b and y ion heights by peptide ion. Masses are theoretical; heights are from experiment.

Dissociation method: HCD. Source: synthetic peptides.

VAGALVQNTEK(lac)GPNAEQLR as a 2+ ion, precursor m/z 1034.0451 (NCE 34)
171.113 6 b2
175.119 18 y1
228.134 29 b3
288.203 7 y2
299.171 33 b4
412.255 45 b5
416.262 19 y3
511.324 11 b6
545.304 11 y4
616.341 10 y5
639.382 3 b7
730.384 3 y6
753.425 2 b8
827.437 39 y7
854.473 2 b9
884.458 100 y8
983.516 2 b10
1084.575 46 y9
1213.617 34 y10
1314.665 41 y11
1428.708 63 y12
1556.766 72 y13
1655.835 32 y14
1768.919 7 y15

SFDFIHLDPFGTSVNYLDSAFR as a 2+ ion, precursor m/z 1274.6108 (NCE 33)
175.119 10 y1
235.108 14 b2
322.187 3 y2
350.135 56 b3
393.224 3 y3
480.257 51 y4
497.203 22 b4
595.283 6 y5
610.287 9 b5
708.367 5 y6
747.346 30 b6
860.430 11 b7
871.431 4 y7
969.971 6 y17++
975.457 22 b8
977.473 2 b17++
985.474 6 y8
1026.513 1 y18++
1084.542 4 y9
1171.574 7 y10
1219.578 1 b10
1272.622 6 y11
1329.643 10 y12
1476.712 5 y13
1573.765 100 y14
1688.792 19 y15
1801.875 9 y16
1938.934 5 y17

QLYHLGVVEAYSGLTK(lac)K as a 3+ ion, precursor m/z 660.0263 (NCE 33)
147.113 17 y1
242.150 5 b2
347.229 35 y2
353.211 3 y6++
356.692 4 b6++
405.213 3 b3
406.227 4 b7++
434.742 4 y7++
448.277 41 y3
455.761 6 b8++
520.282 14 b9++
542.272 5 b4
561.361 15 y4
618.382 65 y5
637.332 5 b11++
655.356 9 b5
705.414 100 y6
712.378 16 b6
811.446 43 b7
868.477 50 y7
910.515 20 b8
939.515 40 y8
1039.557 17 b9
1068.557 24 y9
1110.594 19 b10
1167.626 5 y10
1273.658 3 b11
1323.715 3 y12

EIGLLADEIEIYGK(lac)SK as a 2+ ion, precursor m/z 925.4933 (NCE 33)
147.113 12 y1
234.145 28 y2
243.134 50 b2
300.155 90 b3
413.239 33 b4
434.261 34 y3
491.282 88 y4
526.324 5 b5
654.346 100 y5
712.388 4 b7
767.430 44 y6
841.430 9 b8
896.472 54 y7
1009.556 27 y8
1138.599 22 y9
1253.626 39 y10
1324.663 60 y11
1437.747 28 y12
1607.853 8 y14

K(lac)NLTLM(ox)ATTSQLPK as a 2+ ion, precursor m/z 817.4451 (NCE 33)
147.113 10 y1
244.166 4 y2
315.166 100 b2
357.250 2 y3
428.250 34 b3
529.298 1 b4
642.382 1 b5
1277.641 1 b11

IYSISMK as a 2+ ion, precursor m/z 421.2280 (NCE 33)
147.113 36 y1
277.155 4 b2
278.153 27 y2
364.187 25 b3
364.686 4 y6++
365.185 74 y3
477.271 4 b4
478.269 2 y4
565.301 100 y5
695.343 2 b6
728.365 95 y6

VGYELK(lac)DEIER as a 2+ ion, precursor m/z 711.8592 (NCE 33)
157.097 7 b2
175.119 22 y1
304.162 11 y2
320.160 15 b3
417.246 14 y3
431.219 4 y6++
449.203 13 b4
487.761 7 y7++
546.288 28 y4
552.283 1 y8++
562.287 3 b5
624.803 1 b10++
633.814 4 y9++
661.315 68 y5
662.325 15 y10++
762.403 1 b6
861.431 100 y6
877.430 1 b7
974.515 98 y7
1103.558 65 y8
1248.599 1 b10
1266.621 14 y9
1323.643 42 y10

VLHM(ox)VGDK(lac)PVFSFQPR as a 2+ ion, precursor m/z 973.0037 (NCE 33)
175.119 69 y1
350.219 93 b3
497.254 36 b4
596.323 20 b5
866.927 21 y14++
977.520 100 y8
1177.636 78 y9
1349.685 99 y11
1448.753 61 y12